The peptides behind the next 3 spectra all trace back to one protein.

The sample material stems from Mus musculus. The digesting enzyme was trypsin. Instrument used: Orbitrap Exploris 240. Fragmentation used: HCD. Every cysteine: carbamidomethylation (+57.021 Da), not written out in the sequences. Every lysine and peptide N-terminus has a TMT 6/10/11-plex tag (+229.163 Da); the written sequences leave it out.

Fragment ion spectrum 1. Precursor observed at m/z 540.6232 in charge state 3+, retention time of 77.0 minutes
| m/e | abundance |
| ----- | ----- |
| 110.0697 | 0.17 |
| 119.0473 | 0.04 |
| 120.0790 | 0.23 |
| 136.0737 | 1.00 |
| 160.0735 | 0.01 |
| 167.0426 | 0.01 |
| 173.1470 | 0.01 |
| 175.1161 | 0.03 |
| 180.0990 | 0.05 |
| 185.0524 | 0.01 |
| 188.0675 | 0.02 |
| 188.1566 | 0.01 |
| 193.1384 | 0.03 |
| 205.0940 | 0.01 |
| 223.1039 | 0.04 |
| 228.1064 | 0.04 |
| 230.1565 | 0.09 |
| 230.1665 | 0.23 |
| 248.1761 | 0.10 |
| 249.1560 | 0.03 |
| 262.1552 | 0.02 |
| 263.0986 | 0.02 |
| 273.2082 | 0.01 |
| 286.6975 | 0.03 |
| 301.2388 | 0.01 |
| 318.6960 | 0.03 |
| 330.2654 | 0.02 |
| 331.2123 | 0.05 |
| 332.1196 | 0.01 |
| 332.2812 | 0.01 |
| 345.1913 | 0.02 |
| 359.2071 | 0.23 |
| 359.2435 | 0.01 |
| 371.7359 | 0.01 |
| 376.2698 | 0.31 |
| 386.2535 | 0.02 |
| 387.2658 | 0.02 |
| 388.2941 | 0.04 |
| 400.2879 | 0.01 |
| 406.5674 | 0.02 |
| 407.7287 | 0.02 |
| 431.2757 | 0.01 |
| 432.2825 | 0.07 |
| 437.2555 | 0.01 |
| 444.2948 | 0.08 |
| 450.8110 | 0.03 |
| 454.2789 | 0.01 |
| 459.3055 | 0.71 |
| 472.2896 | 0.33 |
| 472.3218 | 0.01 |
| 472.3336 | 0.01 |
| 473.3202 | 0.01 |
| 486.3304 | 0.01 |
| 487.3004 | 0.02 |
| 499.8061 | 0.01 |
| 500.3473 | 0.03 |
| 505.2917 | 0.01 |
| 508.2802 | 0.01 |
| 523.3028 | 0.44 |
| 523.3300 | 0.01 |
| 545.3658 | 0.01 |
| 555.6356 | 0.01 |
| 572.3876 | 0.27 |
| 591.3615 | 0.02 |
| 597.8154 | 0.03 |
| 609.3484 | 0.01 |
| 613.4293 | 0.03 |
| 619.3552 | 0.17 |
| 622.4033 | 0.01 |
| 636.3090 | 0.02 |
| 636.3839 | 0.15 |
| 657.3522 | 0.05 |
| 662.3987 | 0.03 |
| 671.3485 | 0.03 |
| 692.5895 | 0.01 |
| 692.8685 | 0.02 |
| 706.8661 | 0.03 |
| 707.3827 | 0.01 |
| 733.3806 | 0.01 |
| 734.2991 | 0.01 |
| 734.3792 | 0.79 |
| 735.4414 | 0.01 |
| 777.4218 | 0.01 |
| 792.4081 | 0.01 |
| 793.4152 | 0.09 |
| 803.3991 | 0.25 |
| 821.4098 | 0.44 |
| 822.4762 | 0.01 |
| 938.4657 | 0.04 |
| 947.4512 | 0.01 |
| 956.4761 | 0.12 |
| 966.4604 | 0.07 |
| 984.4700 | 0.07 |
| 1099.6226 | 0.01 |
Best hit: EIFDSYIM(ox)K (99%)
Peak identities: 376.2698 y1 | 523.3028 y2 | 262.1552 y2++ | 636.3839 y3 | 318.6960 y3++ | 359.2071 b1 | 472.2896 b2 | 619.3552 b3 | 734.3792 b4 | 821.4098 b5 | 984.4700 b6 | 359.2435 y1-NH3 | 459.3055 y2-CH4SO | 505.2917 y2-H2O | 230.1565 y2-CH4SO++ | 572.3876 y3-CH4SO | 286.6975 y3-CH4SO++ | 822.4762 y5-CH4SO | 454.2789 b2-H2O | 803.3991 b5-H2O | 966.4604 b6-H2O | 331.2123 a1 | 444.2948 a2 | 591.3615 a3 | 793.4152 a5 | 956.4761 a6 | 263.0986 int FD | 120.0790 immonium F | 136.0737 immonium Y | 230.1665 whole tag

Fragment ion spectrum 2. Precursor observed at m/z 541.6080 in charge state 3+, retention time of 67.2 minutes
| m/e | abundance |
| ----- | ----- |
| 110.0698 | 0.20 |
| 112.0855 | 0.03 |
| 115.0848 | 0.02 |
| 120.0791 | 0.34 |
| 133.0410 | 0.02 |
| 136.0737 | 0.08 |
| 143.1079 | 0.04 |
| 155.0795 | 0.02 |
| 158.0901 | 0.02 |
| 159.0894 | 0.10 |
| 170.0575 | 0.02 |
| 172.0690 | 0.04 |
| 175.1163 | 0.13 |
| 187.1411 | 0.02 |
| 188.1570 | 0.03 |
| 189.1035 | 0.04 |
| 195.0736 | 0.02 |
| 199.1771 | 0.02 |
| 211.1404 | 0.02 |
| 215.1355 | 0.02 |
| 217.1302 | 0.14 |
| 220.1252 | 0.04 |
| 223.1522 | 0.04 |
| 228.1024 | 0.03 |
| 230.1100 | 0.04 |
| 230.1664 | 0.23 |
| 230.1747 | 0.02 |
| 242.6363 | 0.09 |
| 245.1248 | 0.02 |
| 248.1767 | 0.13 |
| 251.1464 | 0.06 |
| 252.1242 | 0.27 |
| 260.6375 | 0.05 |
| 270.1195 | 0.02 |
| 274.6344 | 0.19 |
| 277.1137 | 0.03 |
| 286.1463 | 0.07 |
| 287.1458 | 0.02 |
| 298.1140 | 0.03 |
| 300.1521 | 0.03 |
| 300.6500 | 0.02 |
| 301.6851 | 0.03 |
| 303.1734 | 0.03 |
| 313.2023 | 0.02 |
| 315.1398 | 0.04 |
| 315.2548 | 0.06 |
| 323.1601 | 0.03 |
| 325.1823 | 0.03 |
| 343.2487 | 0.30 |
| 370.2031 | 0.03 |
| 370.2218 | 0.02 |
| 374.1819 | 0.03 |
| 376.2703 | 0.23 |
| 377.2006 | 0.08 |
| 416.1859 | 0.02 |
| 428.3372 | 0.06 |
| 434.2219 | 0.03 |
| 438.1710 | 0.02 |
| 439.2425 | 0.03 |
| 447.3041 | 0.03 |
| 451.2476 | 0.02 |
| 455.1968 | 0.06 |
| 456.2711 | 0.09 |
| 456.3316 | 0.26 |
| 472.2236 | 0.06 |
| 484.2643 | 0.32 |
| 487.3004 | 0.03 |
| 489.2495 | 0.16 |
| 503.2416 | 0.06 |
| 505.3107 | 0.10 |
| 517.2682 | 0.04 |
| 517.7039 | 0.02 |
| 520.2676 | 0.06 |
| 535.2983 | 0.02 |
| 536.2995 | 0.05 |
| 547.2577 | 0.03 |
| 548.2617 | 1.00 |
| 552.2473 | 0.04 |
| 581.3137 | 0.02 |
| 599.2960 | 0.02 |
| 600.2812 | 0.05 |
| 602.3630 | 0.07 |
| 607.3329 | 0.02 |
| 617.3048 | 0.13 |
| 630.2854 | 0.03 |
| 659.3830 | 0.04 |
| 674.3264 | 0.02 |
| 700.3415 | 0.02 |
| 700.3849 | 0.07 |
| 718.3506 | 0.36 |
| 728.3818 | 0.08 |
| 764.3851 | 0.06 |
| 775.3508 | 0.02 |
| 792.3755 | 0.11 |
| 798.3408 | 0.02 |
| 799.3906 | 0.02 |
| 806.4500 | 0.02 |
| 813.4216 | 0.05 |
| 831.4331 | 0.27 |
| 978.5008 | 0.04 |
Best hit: M(ox)GNPFLTQWQR (99%)
Peak identities: 175.1163 y1 | 303.1734 y2 | 489.2495 y3 | 245.1248 y3++ | 617.3048 y4 | 718.3506 y5 | 831.4331 y6 | 978.5008 y7 | 377.2006 b1 | 434.2219 b2 | 548.2617 b3 | 792.3755 b5 | 158.0901 y1-NH3 | 286.1463 y2-NH3 | 472.2236 y3-NH3 | 599.2960 y4-H2O | 600.2812 y4-NH3 | 700.3415 y5-H2O | 813.4216 y6-H2O | 370.2218 b2-CH4SO | 484.2643 b3-CH4SO | 581.3137 b4-CH4SO | 728.3818 b5-CH4SO | 775.3508 b5-NH3 | 520.2676 a3 | 764.3851 a5 | 416.1859 int TQW | 112.0855 immonium R-NH3 | 120.0791 immonium F | 159.0894 immonium W | 230.1664 whole tag

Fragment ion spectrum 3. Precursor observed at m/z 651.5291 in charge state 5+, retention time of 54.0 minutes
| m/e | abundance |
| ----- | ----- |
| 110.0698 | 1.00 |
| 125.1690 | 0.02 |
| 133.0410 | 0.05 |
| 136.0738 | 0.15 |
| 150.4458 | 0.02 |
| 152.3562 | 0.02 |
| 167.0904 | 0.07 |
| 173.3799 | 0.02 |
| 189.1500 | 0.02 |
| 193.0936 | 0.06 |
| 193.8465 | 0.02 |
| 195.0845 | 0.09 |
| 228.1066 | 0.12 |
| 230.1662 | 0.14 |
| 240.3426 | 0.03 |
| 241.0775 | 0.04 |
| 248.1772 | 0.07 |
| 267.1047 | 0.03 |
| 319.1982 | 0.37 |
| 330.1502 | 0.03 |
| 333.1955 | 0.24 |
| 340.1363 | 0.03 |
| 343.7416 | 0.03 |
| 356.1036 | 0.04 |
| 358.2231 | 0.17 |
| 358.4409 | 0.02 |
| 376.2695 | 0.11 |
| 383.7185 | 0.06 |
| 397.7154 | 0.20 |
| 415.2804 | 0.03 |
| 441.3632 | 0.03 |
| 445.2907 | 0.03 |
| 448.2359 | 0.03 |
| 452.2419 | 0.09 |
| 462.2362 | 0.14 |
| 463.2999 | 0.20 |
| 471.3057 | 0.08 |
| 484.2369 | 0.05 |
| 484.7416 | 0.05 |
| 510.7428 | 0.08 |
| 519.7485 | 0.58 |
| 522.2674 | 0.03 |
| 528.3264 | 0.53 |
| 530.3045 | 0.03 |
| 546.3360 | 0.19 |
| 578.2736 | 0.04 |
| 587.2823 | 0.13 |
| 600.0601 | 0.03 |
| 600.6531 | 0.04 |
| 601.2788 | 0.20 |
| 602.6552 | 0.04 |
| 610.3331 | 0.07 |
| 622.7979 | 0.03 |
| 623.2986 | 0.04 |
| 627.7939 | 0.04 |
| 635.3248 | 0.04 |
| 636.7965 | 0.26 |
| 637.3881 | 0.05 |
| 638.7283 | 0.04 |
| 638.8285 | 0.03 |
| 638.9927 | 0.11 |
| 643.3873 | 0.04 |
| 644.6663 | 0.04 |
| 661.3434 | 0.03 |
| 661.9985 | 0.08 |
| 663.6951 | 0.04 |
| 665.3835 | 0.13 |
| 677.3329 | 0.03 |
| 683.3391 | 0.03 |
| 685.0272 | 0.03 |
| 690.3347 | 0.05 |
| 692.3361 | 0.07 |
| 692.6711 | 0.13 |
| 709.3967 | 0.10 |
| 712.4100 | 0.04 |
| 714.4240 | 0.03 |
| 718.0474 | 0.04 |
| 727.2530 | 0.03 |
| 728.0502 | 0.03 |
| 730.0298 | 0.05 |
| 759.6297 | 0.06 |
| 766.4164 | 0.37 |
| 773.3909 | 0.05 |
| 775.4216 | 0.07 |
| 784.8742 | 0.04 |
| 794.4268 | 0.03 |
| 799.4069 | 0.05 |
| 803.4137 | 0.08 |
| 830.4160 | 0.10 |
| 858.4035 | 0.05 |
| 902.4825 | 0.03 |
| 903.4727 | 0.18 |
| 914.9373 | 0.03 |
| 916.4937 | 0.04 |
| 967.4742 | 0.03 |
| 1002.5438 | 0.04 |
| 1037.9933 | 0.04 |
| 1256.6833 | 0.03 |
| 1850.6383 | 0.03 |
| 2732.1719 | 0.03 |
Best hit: QLGHEEDYALGKDCIVHGYM(ox)SK (99%)
Peak identities: 376.2695 y1 | 463.2999 y2 | 610.3331 y3 | 773.3909 y4 | 830.4160 y5 | 967.4742 y6 | 484.2369 y6++ | 661.3434 y13+++ | 685.0272 y14+++ | 358.2231 b1 | 471.3057 b2 | 528.3264 b3 | 665.3835 b4 | 333.1955 b4++ | 794.4268 b5 | 397.7154 b5++ | 462.2362 b6++ | 519.7485 b7++ | 601.2788 b8++ | 636.7965 b9++ | 600.6531 b12+++ | 638.9927 b13+++ | 1037.9933 b14++ | 692.3361 b14+++ | 730.0298 b15+++ | 445.2907 y2-H2O | 546.3360 y3-CH4SO | 709.3967 y4-CH4SO | 766.4164 y5-CH4SO | 903.4727 y6-CH4SO | 452.2419 y6-CH4SO++ | 1002.5438 y7-CH4SO | 510.7428 b7-H2O++ | 627.7939 b9-H2O++ | 637.3881 a4 | 638.7283 precursor-CH4SO^5 | 167.0904 int GH-CO | 195.0845 int GH | 267.1047 int HE | 415.2804 int GK | 530.3045 int GKD | 643.3873 int LGKD | 690.3347 int GKDC | 110.0698 immonium H | 133.0410 immonium C(cam) | 136.0738 immonium Y | 230.1662 whole tag | 484.7416 y6++ isotope | 692.6711 b14+++ isotope

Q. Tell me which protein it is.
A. Beta-adrenergic receptor kinase 1 (Grk2, Q99MK8).

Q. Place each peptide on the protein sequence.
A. EIFDSYIMK (107-115), QLGHEEDYALGKDCIVHGYMSK (546-567), MGNPFLTQWQR (568-578).

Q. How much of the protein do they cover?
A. Covered: 42 of 689 residues = 6%.